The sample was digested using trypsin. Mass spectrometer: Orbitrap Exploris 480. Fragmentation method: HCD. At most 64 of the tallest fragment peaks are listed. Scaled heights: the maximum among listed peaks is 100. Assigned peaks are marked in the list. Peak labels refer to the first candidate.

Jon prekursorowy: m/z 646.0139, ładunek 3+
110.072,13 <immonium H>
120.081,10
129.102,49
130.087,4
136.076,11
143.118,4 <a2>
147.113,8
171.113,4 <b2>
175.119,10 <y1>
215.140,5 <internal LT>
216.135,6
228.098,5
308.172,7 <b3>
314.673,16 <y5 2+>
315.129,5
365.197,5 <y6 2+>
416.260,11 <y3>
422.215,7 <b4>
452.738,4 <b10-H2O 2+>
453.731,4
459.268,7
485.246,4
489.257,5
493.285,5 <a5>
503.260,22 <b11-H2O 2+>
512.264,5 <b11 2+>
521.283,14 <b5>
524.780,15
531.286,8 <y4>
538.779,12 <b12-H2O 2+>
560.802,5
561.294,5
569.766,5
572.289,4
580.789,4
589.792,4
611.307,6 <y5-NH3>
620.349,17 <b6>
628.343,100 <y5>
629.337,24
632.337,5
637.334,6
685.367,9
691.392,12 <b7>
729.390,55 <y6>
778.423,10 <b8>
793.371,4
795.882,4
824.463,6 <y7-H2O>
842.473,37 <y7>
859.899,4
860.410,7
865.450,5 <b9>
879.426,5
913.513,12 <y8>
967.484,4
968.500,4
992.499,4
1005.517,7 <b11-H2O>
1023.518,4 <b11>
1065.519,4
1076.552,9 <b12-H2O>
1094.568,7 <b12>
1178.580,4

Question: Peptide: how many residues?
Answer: The peptide is 19 residues long.

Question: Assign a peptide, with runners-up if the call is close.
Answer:
* GIHNVVASSGTALTPDQIR (very high, 99%)

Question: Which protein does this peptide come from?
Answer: DNA primase (dnaG, F0RDR3, Cellulophaga lytica), residues 282 to 300.

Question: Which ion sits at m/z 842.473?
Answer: The ion y7 gives the peak at m/z 842.473; it corresponds to the last 7 residues (LTPDQIR), charge 1+.